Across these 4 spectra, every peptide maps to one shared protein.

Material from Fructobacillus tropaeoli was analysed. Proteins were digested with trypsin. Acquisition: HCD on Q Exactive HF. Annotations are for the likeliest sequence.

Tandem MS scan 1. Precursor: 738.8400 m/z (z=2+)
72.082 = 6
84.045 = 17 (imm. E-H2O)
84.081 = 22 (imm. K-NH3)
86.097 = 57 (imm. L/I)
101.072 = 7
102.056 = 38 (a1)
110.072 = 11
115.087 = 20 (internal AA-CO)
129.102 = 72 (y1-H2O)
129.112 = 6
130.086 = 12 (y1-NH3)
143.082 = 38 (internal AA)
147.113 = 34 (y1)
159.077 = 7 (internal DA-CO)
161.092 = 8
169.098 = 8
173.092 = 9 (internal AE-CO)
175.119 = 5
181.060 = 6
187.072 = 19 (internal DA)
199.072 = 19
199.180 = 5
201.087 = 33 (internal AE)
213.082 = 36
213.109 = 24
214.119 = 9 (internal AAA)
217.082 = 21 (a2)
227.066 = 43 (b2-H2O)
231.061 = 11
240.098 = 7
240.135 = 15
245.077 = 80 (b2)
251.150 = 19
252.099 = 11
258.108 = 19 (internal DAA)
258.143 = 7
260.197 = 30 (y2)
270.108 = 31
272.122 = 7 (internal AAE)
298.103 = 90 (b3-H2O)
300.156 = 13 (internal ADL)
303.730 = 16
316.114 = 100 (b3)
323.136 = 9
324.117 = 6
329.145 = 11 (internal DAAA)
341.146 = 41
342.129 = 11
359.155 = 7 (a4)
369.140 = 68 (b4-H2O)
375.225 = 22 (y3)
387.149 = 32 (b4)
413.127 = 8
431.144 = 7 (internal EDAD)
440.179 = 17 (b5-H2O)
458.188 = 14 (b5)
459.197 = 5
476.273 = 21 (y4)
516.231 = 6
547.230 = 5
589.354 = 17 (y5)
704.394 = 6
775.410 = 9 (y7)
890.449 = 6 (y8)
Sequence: EDAAAEDADLTDLK, 99%

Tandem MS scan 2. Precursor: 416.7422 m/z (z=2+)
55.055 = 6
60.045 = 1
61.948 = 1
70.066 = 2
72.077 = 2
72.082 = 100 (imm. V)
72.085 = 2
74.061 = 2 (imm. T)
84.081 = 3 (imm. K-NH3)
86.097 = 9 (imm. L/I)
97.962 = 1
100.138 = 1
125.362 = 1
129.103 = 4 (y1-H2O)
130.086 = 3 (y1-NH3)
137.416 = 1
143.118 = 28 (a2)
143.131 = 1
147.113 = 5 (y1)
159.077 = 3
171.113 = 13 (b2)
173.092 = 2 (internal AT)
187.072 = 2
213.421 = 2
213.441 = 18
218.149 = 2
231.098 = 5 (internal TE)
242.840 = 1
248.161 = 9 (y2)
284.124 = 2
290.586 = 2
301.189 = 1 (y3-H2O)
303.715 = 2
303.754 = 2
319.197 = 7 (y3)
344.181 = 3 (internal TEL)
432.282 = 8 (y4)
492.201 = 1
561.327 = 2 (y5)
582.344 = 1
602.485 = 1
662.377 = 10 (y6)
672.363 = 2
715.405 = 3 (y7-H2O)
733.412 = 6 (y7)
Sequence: VATELATK, 99%

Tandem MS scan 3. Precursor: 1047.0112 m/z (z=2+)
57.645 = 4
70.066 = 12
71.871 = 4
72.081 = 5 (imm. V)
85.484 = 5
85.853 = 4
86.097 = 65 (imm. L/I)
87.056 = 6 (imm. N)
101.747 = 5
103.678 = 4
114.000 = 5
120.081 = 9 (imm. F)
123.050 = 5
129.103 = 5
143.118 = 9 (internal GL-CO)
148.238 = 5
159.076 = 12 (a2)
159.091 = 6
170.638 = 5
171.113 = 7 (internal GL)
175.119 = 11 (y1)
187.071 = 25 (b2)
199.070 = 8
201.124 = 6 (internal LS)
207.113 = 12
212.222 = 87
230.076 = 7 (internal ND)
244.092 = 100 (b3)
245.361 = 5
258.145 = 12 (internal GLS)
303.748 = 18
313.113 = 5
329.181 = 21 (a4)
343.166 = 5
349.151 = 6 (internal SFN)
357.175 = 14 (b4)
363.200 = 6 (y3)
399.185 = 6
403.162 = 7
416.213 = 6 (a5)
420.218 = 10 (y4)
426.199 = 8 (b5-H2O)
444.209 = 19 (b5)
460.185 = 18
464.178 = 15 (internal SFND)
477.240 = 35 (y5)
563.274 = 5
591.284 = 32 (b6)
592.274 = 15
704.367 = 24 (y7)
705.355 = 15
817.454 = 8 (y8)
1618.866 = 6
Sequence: DAGLSFNDIDEVILNGGSTR, 99%

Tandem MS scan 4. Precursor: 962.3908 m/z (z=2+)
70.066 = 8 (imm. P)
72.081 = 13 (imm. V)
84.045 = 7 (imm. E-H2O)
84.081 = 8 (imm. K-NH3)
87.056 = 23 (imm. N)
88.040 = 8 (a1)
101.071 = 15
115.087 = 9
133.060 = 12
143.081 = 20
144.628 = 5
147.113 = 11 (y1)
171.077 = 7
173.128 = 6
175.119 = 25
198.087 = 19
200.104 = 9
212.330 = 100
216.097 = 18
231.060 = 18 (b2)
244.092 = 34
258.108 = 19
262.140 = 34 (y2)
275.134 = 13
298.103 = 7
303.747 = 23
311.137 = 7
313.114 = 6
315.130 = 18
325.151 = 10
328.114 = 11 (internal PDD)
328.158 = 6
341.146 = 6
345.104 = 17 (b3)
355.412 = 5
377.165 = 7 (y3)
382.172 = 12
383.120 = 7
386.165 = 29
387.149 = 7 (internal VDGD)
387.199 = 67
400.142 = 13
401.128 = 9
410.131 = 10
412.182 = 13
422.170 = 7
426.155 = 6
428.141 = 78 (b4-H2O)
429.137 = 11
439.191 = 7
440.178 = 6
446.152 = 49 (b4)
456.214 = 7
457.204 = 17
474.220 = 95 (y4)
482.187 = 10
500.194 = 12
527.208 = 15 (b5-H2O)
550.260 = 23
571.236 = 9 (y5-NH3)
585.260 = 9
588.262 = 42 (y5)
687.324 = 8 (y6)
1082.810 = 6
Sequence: DDNTVDGDFEEVNPDDK, 99%
Probable second peptide in the scan: AADQAQASEFINQYPDR, charge 2, m/z 962.45; its peaks: b2 143.08, y1 175.12, b3 258.11, b4 386.17, y3 387.20, b5 457.20, y4 550.26, b6 585.26

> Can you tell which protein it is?
Chaperone protein DnaK (dnaK, A0ABN9YJH5).

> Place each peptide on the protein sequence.
DAGLSFNDIDEVILNGGSTR (297-316), EDAAAEDADLTDLK (548-561), VATELATK (570-577), DDNTVDGDFEEVNPDDK (598-614).

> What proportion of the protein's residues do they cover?
10% of the protein: 59 of 615 residues.